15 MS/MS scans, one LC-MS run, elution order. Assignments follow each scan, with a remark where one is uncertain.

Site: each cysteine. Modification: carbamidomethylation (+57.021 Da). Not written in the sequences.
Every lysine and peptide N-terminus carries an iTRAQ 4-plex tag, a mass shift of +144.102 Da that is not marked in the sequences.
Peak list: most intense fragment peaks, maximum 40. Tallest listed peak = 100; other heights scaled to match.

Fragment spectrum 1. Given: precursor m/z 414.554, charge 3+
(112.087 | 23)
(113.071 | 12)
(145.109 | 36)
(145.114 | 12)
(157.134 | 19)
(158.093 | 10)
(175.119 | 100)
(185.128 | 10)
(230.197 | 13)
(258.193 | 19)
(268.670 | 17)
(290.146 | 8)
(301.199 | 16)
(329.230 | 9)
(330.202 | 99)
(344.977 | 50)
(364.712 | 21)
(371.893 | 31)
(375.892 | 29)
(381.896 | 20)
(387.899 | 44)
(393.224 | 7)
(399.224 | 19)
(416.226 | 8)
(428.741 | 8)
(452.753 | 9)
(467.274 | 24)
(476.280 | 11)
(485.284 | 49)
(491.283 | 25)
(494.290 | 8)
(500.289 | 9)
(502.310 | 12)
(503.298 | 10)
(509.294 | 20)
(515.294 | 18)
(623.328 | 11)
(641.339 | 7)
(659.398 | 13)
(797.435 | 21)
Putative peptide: LASS(+79.97)PKDR 0.98
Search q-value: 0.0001
Peak labels:
175.119 y1
290.146 y2
659.398 y4
330.202 y4++
258.193 b1
329.230 b2
158.093 y1-NH3
364.712 y5-H3PO4++
485.284 b4-H3PO4
230.197 a1
381.896 precursor-H3PO4+++
112.087 R-NH3 immonium
145.109 whole tag

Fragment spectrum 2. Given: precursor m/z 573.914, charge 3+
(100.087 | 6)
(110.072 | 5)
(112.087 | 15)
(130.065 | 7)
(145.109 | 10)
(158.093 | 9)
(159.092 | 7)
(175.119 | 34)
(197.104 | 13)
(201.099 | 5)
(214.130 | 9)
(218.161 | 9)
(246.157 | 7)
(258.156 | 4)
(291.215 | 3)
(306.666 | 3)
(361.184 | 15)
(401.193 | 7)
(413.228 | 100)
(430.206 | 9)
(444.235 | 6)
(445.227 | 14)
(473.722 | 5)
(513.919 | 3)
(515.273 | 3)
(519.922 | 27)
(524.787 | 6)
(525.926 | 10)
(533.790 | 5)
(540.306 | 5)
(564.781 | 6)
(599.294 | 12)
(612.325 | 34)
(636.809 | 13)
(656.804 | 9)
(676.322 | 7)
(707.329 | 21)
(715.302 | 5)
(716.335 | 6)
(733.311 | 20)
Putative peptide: TDS(+79.97)TSDGRPAWM(+15.99)R 0.75; or TDSTS(+79.97)DGRPAWM(+15.99)R 0.15; or TDST(+79.97)SDGRPAWM(+15.99)R 0.10
Peak labels (top candidate):
175.119 y1
676.322 y5
445.227 y7++
246.157 b1
361.184 b2
158.093 y1-NH3
258.156 y2-CH4SO
444.235 y3-CH4SO
515.273 y4-CH4SO
612.325 y5-CH4SO
413.228 y7-CH4SO++
430.206 b3-H3PO4
733.311 b6-H3PO4
473.722 b8-H3PO4++
218.161 a1
112.087 R-NH3 immonium
159.092 W immonium
145.109 whole tag

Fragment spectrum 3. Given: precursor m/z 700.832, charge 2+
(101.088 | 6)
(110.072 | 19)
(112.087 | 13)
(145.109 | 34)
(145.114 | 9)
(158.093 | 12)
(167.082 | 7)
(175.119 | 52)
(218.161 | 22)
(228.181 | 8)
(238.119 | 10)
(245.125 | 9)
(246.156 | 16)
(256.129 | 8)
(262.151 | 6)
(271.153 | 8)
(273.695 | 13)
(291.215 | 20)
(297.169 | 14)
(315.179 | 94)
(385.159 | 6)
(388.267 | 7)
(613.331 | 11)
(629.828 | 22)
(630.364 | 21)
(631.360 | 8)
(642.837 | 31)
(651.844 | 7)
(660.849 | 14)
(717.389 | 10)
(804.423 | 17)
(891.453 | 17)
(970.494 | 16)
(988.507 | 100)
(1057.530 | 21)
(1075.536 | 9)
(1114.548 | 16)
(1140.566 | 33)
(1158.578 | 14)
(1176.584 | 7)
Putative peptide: TS(+79.97)PSSSPASLSR 0.98
Peak labels:
175.119 y1
262.151 y2
717.389 y7
804.423 y8
891.453 y9
988.507 y10
246.156 b1
158.093 y1-NH3
245.125 y2-NH3
613.331 y6-NH3
970.494 y10-H2O
1057.530 y11-H3PO4
315.179 b2-H3PO4
218.161 a1
385.159 a2
651.844 precursor-H3PO4++
238.119 internal SPA-H2O
256.129 internal SPA
112.087 R-NH3 immonium
145.109 whole tag

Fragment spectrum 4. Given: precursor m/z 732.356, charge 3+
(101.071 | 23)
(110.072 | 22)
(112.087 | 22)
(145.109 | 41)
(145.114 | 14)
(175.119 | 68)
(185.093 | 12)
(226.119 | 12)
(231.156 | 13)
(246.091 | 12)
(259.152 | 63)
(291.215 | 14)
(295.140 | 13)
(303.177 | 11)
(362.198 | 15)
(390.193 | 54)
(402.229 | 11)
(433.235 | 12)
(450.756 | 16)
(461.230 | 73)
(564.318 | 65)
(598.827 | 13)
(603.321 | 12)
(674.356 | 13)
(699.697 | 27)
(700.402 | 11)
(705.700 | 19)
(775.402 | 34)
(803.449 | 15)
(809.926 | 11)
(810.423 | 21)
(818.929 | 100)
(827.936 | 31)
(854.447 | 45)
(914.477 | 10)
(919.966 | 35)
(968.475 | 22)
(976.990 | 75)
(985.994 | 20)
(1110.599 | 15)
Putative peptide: NMAPSQQS(+79.97)PVRTASVNQR 0.95; or NMAPS(+79.97)QQSPVRTASVNQR 0.05
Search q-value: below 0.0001
Peak labels (top candidate):
175.119 y1
303.177 y2
603.321 y5
674.356 y6
775.402 y7
564.318 y10++
259.152 b1
390.193 b2
461.230 b3
914.477 y8-NH3
1110.599 y10-NH3
598.827 y11-H3PO4++
818.929 y15-H3PO4++
854.447 y16-H3PO4++
919.966 y17-H3PO4++
231.156 a1
362.198 a2
433.235 a3
699.697 precursor-H3PO4+++
185.093 internal PS
101.071 Q immonium
112.087 R-NH3 immonium
145.109 whole tag

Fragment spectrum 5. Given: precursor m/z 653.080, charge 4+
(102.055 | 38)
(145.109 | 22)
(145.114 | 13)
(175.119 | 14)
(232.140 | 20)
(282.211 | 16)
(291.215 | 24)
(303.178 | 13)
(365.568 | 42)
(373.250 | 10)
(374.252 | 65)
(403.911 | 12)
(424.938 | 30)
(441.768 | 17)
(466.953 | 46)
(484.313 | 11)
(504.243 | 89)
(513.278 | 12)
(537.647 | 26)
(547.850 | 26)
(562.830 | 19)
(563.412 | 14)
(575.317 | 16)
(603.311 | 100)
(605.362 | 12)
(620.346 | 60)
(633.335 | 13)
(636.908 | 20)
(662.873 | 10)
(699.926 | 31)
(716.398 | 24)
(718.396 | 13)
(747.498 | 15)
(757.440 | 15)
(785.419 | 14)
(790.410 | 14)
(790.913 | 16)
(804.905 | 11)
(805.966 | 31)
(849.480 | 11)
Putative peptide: TEEVLS(+79.97)PDGSPSKS(+79.97)PSKK 0.50; or TEEVLSPDGS(+79.97)PSKS(+79.97)PSKK 0.20; or TEEVLS(+79.97)PDGSPS(+79.97)KSPSKK 0.05; or TEEVLS(+79.97)PDGS(+79.97)PSKSPSKK 0.05; or another sequence or form 0.20
Peak labels (top candidate):
291.215 y1
563.412 y2
282.211 y2++
747.498 y4
374.252 y4++
504.243 b3
603.311 b4
716.398 b5
636.908 y8-H3PO4++
785.419 b6-H3PO4
575.317 a4
102.055 E immonium
145.109 whole tag

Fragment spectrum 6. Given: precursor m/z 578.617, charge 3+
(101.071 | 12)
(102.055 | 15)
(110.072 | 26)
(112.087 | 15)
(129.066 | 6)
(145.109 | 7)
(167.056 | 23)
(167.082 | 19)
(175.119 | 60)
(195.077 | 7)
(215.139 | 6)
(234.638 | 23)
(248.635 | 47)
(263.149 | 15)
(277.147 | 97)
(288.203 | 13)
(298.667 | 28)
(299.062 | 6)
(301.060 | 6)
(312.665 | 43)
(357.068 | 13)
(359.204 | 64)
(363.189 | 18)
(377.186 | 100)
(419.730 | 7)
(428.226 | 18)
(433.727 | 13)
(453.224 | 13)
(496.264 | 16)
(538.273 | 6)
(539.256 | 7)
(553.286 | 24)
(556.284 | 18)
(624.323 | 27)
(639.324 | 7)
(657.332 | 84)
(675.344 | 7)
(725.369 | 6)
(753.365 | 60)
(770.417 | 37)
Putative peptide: VDHGAEIITQSPS(+79.97)R 0.60; or VDHGAEIITQS(+79.97)PSR 0.40
Peak labels (top candidate):
175.119 y1
359.204 b2
496.264 b3
248.635 b3++
553.286 b4
277.147 b4++
624.323 b5
312.665 b5++
753.365 b6
377.186 b6++
433.727 b7++
428.226 y4-H3PO4
556.284 y5-H3PO4
657.332 y6-H3PO4
770.417 y7-H3PO4
725.369 a6
129.066 internal GA
215.139 internal IT
101.071 Q immonium
102.055 E immonium
110.072 H immonium
112.087 R-NH3 immonium
145.109 whole tag

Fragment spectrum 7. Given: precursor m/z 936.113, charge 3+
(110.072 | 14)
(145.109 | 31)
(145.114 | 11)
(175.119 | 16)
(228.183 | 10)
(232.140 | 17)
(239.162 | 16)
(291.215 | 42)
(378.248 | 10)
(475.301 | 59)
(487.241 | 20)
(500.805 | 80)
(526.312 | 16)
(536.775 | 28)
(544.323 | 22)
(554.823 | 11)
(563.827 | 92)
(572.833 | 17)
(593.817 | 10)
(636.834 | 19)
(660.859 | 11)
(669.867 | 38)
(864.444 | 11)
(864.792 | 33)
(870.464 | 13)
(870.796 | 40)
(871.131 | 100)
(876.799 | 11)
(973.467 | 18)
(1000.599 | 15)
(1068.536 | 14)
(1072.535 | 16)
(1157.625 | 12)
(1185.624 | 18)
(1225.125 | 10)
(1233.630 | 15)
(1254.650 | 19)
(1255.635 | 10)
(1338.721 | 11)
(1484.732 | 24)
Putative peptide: SPERTEEVLSPDGS(+79.97)PSKS(+79.97)PSK 0.90; or SPERTEEVLSPDGS(+79.97)PS(+79.97)KSPSK 0.05
Peak labels (top candidate):
291.215 y1
378.248 y2
475.301 y3
232.140 b1
973.467 b7
487.241 b7++
1072.535 b8
536.775 b8++
1185.624 b9
636.834 b10++
1484.732 b12
544.323 y4-H3PO4
1000.599 y7-H3PO4
500.805 y7-H3PO4++
1254.650 b10-H2O
1255.635 b10-NH3
1157.625 a9
145.109 whole tag

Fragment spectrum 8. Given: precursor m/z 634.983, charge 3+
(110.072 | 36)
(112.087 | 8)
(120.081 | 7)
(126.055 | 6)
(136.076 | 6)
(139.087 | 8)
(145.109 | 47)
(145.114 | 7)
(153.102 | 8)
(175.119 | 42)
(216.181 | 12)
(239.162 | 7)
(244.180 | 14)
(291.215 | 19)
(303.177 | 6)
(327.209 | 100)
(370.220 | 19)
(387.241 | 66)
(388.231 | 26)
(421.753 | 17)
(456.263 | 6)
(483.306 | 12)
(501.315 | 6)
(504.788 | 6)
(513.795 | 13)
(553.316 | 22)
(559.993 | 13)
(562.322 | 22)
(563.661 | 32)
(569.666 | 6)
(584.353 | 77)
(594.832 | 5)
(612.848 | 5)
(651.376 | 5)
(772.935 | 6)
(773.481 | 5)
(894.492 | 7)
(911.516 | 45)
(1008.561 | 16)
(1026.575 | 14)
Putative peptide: VGSLT(+79.97)PPSS(+79.97)PKTQR 0.90
Peak labels:
175.119 y1
303.177 y2
773.481 y5
387.241 y5++
244.180 b1
388.231 b3
501.315 b4
421.753 y6-H3PO4++
1026.575 y8-H3PO4
513.795 y8-H3PO4++
562.322 y9-H3PO4++
370.220 b3-H2O
483.306 b4-H2O
584.353 b5-H3PO4
216.181 a1
112.087 R-NH3 immonium
145.109 whole tag

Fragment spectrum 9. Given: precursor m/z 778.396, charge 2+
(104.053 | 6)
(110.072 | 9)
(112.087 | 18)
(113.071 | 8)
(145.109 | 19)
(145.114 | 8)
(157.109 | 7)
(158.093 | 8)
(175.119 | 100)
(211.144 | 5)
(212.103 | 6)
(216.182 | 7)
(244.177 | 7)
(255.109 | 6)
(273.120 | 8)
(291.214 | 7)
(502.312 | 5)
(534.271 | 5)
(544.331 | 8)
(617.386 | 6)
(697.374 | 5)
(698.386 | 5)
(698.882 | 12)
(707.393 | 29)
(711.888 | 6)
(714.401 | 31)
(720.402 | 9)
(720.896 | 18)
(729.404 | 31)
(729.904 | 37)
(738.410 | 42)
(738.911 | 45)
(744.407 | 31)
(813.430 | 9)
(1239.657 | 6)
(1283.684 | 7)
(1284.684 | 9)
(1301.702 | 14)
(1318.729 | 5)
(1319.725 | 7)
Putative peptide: VSGRTS(+79.97)PLMLDR 0.95
Peak labels:
175.119 y1
534.271 y4
744.407 y6
244.177 b1
544.331 b4
157.109 y1-H2O
158.093 y1-NH3
273.120 y2-NH3
813.430 y7-H3PO4
714.401 b6-H3PO4
1283.684 b11-H3PO4
216.182 a1
729.404 precursor-H3PO4++
211.144 internal PL
104.053 M immonium
112.087 R-NH3 immonium
145.109 whole tag
729.904 precursor-H3PO4++ iso1
1284.684 b11-H3PO4 iso1

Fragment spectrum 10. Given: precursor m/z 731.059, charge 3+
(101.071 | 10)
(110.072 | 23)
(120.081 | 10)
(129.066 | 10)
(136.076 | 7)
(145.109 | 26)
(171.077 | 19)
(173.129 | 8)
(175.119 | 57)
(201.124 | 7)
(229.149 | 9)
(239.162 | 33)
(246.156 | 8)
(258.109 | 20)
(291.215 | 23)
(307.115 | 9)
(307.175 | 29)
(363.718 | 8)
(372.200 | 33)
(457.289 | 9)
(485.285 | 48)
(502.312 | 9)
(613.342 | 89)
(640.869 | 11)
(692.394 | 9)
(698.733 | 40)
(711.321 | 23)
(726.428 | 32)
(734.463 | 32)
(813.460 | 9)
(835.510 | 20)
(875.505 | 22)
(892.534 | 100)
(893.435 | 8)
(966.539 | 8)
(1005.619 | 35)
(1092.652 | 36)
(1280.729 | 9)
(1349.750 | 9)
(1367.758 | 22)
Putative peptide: TGS(+79.97)LQLSSTSIGTSSLKR 0.90; or T(+79.97)GSLQLSSTSIGTSSLKR 0.10
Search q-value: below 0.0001
Peak labels (top candidate):
175.119 y1
734.463 y5
835.510 y6
892.534 y7
1005.619 y8
1092.652 y9
1280.729 y11
640.869 y11++
1367.758 y12
246.156 b1
711.321 b5
875.505 y7-NH3
1349.750 y12-H2O
372.200 b3-H3PO4
485.285 b4-H3PO4
613.342 b5-H3PO4
726.428 b6-H3PO4
813.460 b7-H3PO4
173.129 internal LS-CO
201.124 internal LS
101.071 Q immonium
145.109 whole tag

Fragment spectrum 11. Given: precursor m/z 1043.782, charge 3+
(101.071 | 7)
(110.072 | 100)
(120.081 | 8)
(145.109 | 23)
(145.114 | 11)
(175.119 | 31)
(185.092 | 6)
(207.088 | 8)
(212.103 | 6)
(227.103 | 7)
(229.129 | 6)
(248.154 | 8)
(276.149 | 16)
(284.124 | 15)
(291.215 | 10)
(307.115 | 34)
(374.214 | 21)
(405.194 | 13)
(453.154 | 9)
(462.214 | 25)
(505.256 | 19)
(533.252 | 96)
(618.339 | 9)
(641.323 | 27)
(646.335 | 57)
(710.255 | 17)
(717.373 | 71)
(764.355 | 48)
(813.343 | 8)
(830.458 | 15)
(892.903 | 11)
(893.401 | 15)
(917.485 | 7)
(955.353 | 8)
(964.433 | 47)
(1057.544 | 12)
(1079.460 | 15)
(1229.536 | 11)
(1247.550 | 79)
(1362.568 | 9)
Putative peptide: MEGAIAISS(+79.97)AHSMDAADPADAESSSEGAAR 0.65; or MEGAIAISSAHS(+79.97)MDAADPADAESSSEGAAR 0.30; or MEGAIAIS(+79.97)SAHSMDAADPADAESSSEGAAR 0.05
Peak labels (top candidate):
175.119 y1
374.214 y4
764.355 y8
893.401 y9
964.433 y10
1079.460 y11
1247.550 y13
1362.568 y14
276.149 b1
405.194 b2
462.214 b3
533.252 b4
646.335 b5
717.373 b6
830.458 b7
917.485 b8
813.343 b14++
229.129 y2-NH3
1229.536 y13-H2O
1057.544 b10-H3PO4
641.323 b12-H3PO4++
892.903 b17-H3PO4++
248.154 a1
505.256 a4
618.339 a5
284.124 internal ADP
110.072 H immonium
145.109 whole tag

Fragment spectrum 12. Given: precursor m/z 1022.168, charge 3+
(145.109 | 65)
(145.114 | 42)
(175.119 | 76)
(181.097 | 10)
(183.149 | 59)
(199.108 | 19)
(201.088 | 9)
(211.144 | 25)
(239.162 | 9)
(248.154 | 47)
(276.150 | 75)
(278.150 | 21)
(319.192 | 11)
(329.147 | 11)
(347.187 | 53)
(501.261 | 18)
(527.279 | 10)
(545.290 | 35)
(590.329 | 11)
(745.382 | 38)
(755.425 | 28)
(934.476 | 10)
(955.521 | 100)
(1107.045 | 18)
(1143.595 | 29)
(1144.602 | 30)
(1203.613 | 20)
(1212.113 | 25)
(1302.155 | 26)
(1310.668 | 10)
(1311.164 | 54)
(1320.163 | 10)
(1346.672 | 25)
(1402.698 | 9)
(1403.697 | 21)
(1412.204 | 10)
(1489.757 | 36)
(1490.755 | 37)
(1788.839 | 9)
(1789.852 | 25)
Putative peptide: MAPTPIPTRS(+79.97)PSDSSTASTPIAEQIER 0.65; or MAPTPIPT(+79.97)RSPSDSSTASTPIAEQIER 0.15; or MAPTPIPTRSPS(+79.97)DSSTASTPIAEQIER 0.10
Peak labels (top candidate):
175.119 y1
745.382 y6
955.521 y8
1143.595 y10
1402.698 y13
1489.757 y14
1788.839 y17
276.150 b1
347.187 b2
545.290 b4
755.425 b6
1310.668 y25-H3PO4++
527.279 b4-H2O
248.154 a1
319.192 a2
181.097 internal PT-H2O
183.149 internal PI-CO
199.108 internal PT
201.088 internal AE
211.144 internal PI
329.147 internal AEQ
145.109 whole tag
1144.602 y10 iso1
1490.755 y14 iso1

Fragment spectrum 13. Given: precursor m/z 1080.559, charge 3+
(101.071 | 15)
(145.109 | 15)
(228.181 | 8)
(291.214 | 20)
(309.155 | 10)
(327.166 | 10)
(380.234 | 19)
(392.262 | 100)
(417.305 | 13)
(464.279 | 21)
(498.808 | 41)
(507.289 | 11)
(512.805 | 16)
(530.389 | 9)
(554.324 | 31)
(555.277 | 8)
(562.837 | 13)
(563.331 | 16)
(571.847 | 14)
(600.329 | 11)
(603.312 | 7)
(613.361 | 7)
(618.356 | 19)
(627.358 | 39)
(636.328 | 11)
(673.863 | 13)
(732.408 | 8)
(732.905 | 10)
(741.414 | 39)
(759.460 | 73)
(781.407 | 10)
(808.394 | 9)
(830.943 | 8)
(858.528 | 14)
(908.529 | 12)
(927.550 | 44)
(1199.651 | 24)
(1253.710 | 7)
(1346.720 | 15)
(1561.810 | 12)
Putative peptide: KLGGDVS(+79.97)PTQIDVSQFGSFKEDTK 0.99
Peak labels:
291.214 y1
392.262 y2
507.289 y3
636.328 y4
908.529 y5
1199.651 y8
600.329 y8++
1346.720 y9
673.863 y9++
1561.810 y11
781.407 y11++
830.943 y12++
417.305 b1
530.389 b2
759.460 b5
380.234 b5++
858.528 b6
927.550 b7-H3PO4
464.279 b7-H3PO4++
512.805 b8-H3PO4++
563.331 b9-H3PO4++
603.312 b9-H2O++
1253.710 b10-H3PO4
627.358 b10-H3PO4++
741.414 b12-H3PO4++
309.155 internal PTQ-H2O
327.166 internal PTQ
555.277 internal PTQID
101.071 Q immonium
145.109 whole tag

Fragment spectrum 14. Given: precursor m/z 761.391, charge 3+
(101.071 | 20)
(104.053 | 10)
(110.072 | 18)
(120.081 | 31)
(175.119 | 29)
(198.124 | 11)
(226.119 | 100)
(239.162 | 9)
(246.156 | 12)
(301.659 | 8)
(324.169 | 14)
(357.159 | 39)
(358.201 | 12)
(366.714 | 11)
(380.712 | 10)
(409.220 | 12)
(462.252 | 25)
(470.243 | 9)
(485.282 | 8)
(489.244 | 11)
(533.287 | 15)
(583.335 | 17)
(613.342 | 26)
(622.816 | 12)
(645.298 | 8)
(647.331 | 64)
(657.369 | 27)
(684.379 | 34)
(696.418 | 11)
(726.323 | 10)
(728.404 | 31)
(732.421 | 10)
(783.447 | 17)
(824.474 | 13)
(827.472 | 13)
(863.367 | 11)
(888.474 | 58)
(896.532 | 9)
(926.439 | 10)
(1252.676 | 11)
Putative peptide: VAM(+15.99)ANIQPQMLVAGATS(+79.97)IAR 0.50; or VAM(+15.99)ANIQPQMLVAGAT(+79.97)SIAR 0.40
Peak labels (top candidate):
175.119 y1
246.156 y2
462.252 b3
533.287 b4
647.331 b5
888.474 b7
657.369 y7-H3PO4
728.404 y8-H3PO4
827.472 y9-H3PO4
583.335 b5-CH4SO
696.418 b6-CH4SO
824.474 b7-CH4SO
357.159 internal PQM
470.243 internal PQML
101.071 Q immonium
104.053 M immonium

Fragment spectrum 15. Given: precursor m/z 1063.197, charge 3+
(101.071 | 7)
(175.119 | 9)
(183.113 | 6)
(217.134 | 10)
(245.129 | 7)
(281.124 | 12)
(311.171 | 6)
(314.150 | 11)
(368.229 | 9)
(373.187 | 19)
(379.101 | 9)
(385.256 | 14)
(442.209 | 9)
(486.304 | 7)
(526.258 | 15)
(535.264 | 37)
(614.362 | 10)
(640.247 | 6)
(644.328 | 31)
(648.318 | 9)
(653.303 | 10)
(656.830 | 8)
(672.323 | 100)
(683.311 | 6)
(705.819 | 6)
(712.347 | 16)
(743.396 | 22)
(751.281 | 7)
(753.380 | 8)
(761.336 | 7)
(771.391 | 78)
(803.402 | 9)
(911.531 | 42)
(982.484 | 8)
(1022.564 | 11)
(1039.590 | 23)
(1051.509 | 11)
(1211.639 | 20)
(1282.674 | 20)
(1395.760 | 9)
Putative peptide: FGGEHVPNS(+79.97)PFQVTALAGDQPTVQTPLR 0.99
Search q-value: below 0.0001
Peak labels:
175.119 y1
385.256 y3
486.304 y4
614.362 y5
911.531 y8
1039.590 y9
1211.639 y11
1282.674 y12
1395.760 y13
535.264 b4
672.323 b5
771.391 b6
982.484 b8
761.336 b12++
368.229 y3-NH3
1022.564 y9-NH3
753.380 b6-H2O
1051.509 b9-H3PO4
526.258 b9-H3PO4++
648.318 b11-H3PO4++
712.347 b12-H3PO4++
644.328 a5
743.396 a6
217.134 internal PF-CO
245.129 internal PF
311.171 internal VPN
373.187 internal PFQ
379.101 internal PNS(+79.97)
751.281 internal PNS(+79.97)PFQ
101.071 Q immonium

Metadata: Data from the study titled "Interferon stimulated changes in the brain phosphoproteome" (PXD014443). Source organism: Mus musculus. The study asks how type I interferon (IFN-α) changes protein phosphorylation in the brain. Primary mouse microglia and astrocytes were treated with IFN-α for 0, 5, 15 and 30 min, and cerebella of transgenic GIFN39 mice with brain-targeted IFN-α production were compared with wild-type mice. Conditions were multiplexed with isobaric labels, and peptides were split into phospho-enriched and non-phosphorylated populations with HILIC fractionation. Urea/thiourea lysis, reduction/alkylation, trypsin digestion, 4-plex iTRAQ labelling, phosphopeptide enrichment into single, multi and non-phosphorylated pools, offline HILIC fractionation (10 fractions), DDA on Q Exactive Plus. Protease used: trypsin.